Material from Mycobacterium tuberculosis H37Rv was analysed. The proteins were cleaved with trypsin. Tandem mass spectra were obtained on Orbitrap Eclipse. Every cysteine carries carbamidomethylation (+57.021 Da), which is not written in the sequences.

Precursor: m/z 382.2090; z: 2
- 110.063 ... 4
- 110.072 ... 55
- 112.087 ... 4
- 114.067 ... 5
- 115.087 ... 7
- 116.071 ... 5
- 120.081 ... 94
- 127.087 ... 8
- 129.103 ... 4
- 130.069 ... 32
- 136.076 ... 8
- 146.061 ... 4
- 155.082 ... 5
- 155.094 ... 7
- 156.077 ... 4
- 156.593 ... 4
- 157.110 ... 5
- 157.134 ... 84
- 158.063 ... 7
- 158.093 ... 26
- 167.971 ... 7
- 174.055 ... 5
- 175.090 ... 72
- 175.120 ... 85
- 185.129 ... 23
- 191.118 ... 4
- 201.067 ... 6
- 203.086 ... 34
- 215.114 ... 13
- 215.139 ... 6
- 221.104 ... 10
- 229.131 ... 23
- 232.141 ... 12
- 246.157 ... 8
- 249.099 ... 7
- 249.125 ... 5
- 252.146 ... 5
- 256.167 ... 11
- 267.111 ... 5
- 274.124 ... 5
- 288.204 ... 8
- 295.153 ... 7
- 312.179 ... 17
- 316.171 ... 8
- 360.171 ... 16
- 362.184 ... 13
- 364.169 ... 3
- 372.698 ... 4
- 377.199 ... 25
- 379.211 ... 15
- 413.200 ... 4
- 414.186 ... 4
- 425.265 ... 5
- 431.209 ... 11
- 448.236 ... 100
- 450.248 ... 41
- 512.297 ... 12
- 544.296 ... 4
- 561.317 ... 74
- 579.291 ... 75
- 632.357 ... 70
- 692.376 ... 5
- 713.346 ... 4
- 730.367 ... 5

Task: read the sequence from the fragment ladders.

The precursor is at m/z 382.2090, its charge is 2+, and its neutral mass is 762.403 Da.

In the y series, reading runs from the C-terminus and begins at water plus a proton (19.018):
y1 175.120: +156.102 = R
y2 232.141: +57.021 = G
y3 379.211: +147.070 = F
y4 450.248: +71.037 = A
y5 579.291: +129.043 = E
y6 692.376: +113.085 = L/I
The last y ion falls 71.03 short of MH+, which corresponds to A

The matched sequence, ALEAFGR, has a theoretical mass of 762.402 Da. The mass differences alone cannot distinguish L from I.

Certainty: 99%
Peak labels: [(175.120, "y1"), (232.141, "y2"), (379.211, "y3"), (450.248, "y4"), (579.291, "y5"), (692.376, "y6"), (185.129, "b2"), (157.110, "y1-H2O"), (158.093, "y1-NH3"), (215.114, "y2-NH3"), (362.184, "y3-NH3"), (157.134, "a2"), (112.087, "R-NH3 immonium"), (120.081, "F immonium")]